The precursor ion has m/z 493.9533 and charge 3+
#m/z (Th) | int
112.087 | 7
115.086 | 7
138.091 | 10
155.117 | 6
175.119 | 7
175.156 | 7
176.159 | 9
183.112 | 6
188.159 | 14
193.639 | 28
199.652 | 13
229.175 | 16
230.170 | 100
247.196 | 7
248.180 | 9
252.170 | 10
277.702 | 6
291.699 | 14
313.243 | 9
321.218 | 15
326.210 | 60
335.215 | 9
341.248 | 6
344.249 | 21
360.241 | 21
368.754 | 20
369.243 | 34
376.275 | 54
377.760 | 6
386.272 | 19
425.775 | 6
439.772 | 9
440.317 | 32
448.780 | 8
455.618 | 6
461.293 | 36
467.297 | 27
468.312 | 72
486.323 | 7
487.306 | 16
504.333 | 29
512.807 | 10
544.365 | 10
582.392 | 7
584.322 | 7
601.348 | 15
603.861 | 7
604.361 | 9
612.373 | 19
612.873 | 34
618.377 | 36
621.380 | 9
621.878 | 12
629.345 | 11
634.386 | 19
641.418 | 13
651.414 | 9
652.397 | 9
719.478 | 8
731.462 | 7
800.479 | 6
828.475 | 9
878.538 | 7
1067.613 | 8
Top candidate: [TMT6plex]-RVPS[Phospho]INQK[TMT6plex]
Probability: 0.99
Modified residues: a TMT 6/10/11-plex tag on the N-terminus, phosphorylation on S4 and a TMT 6/10/11-plex tag on K8
Formula: C56[13C]8H113N16[15N]2O19P
Precursor error: +0.3 ppm
Explained intensity: 50%
Bond coverage: 6 of 7
Order not fixed by the main ion series: V2-P3
Labelled peaks:
| m/z | ion |
|---|---|
| 376.28 | y1+ +K[TMT6plex] |
| 504.33 | y2+ +Q |
| 618.38 | y3+ +N |
| 731.46 | y4+ +I |
| 386.27 | b1+ +[TMT6plex]-R |
| 193.64 | b1++ |
| 582.39 | b3+ +VP |
| 291.70 | b3++ |
| 486.32 | y2-H2O+ |
| 487.31 | y2-NH3+ |
| 601.35 | y3-NH3+ |
| 800.48 | y5-H3PO4+ |
| 468.31 | b2-NH3+ |
| 651.41 | b4-H3PO4+ |
| 326.21 | b4-H3PO4++ |
| 878.54 | b6-H3PO4+ |
| 439.77 | b6-H3PO4++ |
| 461.29 | precursor-H3PO4+++ |
| 112.09 | imm. R-NH3 |
| 230.17 | intact tag |

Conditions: The sample originates from Homo sapiens. Sample conditions: strain: KKU-213; material: biliary tract cancer cells; extract: IMAC phosphopeptide enrichment. The digest was prepared with trypsin. The mass spectrometer used for acquisition was Q Exactive.